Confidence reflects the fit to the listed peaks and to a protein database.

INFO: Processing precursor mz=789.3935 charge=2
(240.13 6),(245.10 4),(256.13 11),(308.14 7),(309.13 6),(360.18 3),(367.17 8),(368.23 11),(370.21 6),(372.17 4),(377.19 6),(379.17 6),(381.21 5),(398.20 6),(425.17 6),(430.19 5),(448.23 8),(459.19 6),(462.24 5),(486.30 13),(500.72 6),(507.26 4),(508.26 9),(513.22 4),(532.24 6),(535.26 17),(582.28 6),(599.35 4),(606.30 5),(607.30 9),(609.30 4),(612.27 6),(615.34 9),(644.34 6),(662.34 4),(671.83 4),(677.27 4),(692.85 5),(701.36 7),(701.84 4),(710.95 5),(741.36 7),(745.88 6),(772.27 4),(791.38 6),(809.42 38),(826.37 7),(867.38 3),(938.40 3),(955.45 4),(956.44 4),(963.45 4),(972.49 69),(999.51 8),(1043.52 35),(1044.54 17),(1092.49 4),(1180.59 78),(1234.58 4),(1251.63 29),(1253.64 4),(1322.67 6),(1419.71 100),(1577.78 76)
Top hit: SAPAAHAYGHETPLR
Reliability: near certain, 99%
Lower-ranked matches: none
Precursor mass error: -1.4 ppm; Share of listed intensity explained: 74%; Source protein: Tensin-1 (Tns1, E9Q0S6); Position in protein: 1203-1217; Protein's organism: Mus musculus; Peptide ends: one end was not made by the enzyme
Peaks accounted for: y4+ at 486.30, y5+ at 615.34, y7+ at 809.42, y8+ at 972.49, y9+ at 1043.52, y10+ at 1180.59, y11+ at 1251.63, y12+ at 1322.67, y13+ at 1419.71, y14++ at 745.88, b3+ at 256.13, b5+ at 398.20, b6+ at 535.26, b7+ at 606.30, b10+ at 963.45, b11+ at 1092.49, y3-NH3+ at 368.23, y8-NH3+ at 955.45, y10-NH3++ at 582.28, y11-NH3+ at 1234.58, y13-H2O++ at 701.36, y13-NH3++ at 701.84, a5+ at 370.21, a6+ at 507.26, precursor+ at 1577.78, HAY internal at 372.17, PAAH internal at 377.19, PAAHA internal at 448.23

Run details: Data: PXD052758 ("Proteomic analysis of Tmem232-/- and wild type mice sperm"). Material from Mus musculus was analysed. The study asks how loss of the transmembrane protein TMEM232 causes immotile, malformed sperm and male infertility in mice. Sperm from caudal epididymides of three Tmem232 knockout and three wild-type adult mice were compared by TMT-labelled quantitative proteomics. Conditions of this sample: material: sperm from caudal epididymis; time: 8 weeks old; multiplexed genotypes: Tmem232 knockout and wild type. Digested with trypsin. Spectra from timsTOF Pro. Fragments with a clear isotope pattern were recalculated as singly charged ions.